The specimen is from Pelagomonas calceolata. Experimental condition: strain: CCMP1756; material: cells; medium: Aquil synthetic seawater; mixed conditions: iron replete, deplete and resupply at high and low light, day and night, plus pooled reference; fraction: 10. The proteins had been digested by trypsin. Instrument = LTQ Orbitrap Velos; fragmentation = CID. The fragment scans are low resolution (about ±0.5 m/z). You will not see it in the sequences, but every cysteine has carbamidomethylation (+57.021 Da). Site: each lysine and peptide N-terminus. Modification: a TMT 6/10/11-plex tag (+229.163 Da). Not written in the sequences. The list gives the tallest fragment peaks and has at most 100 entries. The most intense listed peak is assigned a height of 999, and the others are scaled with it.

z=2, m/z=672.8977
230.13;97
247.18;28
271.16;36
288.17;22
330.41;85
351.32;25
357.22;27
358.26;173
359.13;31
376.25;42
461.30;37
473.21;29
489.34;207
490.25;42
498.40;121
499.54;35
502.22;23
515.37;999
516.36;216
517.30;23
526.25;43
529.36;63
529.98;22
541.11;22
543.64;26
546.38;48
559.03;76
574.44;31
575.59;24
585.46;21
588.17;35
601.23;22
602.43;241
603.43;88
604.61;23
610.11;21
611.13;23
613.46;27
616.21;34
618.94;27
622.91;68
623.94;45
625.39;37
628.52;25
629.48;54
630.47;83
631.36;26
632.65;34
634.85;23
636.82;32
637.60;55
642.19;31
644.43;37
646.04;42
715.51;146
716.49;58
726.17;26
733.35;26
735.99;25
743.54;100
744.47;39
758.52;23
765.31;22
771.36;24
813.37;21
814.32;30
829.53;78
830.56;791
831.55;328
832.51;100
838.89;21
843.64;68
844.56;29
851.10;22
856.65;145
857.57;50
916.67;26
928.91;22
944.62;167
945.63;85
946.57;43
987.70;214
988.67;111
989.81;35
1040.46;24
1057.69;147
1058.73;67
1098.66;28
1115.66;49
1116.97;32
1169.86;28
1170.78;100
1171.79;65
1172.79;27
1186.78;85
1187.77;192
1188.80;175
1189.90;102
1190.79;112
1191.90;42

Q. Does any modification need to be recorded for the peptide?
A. No, none to report.

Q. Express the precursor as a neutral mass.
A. With 1.00728 as the proton mass, (m/z − 1.00728) × 2 = 1343.781 Da.

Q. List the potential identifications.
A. {"QMLLDNLLR": "near certain"}

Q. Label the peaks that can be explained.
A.
330.41: a1
358.26: b1
359.13: b1 iso1
461.30: a2
489.34: b2
490.25: b2 iso1
498.40: y4-NH3
499.54: y4-NH3 iso1
515.37: y4
516.36: y4 iso1
574.44: a3
585.46: b3-NH3
602.43: b3
603.43: b3 iso1
613.46: y5-NH3
630.47: y5
631.36: y5 iso1
715.51: b4
716.49: b4 iso1
743.54: y6
744.47: y6 iso1
830.56: b5
831.55: b5 iso1
856.65: y7
857.57: y7 iso1
944.62: b6
945.63: b6 iso1
987.70: y8
988.67: y8 iso1
1057.69: b7
1058.73: b7 iso1
1170.78: b8
1171.79: b8 iso1

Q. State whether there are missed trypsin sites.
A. No.